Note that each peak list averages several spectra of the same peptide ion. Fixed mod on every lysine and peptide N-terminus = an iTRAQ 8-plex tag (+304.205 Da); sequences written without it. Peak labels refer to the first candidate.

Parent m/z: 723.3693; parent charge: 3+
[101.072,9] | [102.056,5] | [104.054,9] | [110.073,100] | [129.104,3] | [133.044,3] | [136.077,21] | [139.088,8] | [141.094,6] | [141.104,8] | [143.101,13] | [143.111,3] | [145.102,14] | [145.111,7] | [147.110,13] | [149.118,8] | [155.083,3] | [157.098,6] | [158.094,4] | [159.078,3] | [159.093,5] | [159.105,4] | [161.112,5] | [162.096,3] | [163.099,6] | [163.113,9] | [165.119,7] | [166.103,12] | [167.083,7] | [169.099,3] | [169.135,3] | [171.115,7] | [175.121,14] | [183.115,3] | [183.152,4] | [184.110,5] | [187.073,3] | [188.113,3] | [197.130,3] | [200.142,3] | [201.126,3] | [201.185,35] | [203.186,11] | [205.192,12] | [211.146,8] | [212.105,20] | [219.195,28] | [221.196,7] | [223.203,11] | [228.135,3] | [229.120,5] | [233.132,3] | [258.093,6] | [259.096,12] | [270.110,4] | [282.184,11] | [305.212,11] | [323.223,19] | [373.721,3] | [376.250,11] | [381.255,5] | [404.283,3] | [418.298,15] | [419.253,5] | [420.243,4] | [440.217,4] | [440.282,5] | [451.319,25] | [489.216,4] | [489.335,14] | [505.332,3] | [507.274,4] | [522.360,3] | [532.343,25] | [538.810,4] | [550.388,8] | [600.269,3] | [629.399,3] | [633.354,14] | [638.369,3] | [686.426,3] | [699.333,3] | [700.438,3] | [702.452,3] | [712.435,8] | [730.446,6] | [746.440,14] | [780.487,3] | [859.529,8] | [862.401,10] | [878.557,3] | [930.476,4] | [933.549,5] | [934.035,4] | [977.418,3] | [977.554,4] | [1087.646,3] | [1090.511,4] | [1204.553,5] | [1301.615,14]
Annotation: 104.054 (imm. M); 110.073 (imm. H); 136.077 (imm. Y); 158.094 (y1-NH3); 175.121 (y1); 305.212 (tag ion); 418.298 (b1); 440.217 (int PNID); 489.216 (y7^2+); 532.343 (b2); 600.269 (y4); 629.399 (b3); 699.333 (y5); 702.452 (a4); 712.435 (b4-H2O); 730.446 (b4); 862.401 (y6); 977.418 (y7); 1090.511 (y8); 1204.553 (y9); 1301.615 (y10)
Possible sequences: {"LNPTHPNIDYVMYMR": "99%"}
Mods: only the fixed ones
Formula: C90[13C]7H150N25[15N]O26S2
Calculated monoisotopic mass: 2167.0861 Da
Intensity explained: 32%
Bonds covered: 12 of 14
From protein: Outer membrane protein assembly factor BamD (bamD, P0AC02)
Position in protein: 98-112
Species: Escherichia coli
Residues the ladder does not order: M12-M14

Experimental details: Sample origin: Escherichia coli. Peptides were fragmented with HCD.